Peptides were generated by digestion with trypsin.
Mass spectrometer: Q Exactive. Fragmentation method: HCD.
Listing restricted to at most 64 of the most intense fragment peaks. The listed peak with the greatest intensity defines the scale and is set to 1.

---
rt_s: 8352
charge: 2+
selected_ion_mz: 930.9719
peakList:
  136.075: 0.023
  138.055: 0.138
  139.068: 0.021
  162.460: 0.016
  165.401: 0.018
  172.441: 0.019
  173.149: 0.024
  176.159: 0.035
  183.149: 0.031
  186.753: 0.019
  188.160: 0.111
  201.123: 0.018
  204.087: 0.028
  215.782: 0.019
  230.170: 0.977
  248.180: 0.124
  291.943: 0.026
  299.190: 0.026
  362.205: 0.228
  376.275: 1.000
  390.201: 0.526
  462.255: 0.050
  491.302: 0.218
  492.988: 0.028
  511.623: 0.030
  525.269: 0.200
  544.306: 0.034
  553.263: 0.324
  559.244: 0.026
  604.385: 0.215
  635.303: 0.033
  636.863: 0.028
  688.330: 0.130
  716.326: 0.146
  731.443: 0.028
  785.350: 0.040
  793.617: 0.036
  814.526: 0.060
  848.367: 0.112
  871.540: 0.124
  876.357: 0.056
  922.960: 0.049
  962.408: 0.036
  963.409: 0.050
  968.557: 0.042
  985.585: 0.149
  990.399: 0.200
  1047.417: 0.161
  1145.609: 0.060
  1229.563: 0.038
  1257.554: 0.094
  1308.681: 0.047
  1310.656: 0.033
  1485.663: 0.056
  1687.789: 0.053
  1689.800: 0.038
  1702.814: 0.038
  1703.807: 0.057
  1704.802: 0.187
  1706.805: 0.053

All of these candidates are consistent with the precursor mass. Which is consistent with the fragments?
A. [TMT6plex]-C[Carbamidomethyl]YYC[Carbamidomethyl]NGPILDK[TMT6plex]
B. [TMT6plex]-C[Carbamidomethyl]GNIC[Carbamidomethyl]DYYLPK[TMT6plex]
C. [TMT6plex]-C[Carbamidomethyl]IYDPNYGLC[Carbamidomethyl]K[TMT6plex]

Best fit: A
Matching b and y ions: 16 for A, 3 for B and 3 for C.

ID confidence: 99%
Ion assignments:
Y immonium 136.075
tag ion 230.170
a1 362.205
y1 376.275
b1 390.201
y2 491.302
a2 525.269
b2 553.263
y3 604.385
a3 688.330
b3 716.326
y5 814.526
a4 848.367
y6 871.540
b4 876.357
a5 962.408
y7-NH3 968.557
y7 985.585
b5 990.399
b6 1047.417
y8 1145.609
a8 1229.563
b8 1257.554
y9 1308.681
b10 1485.663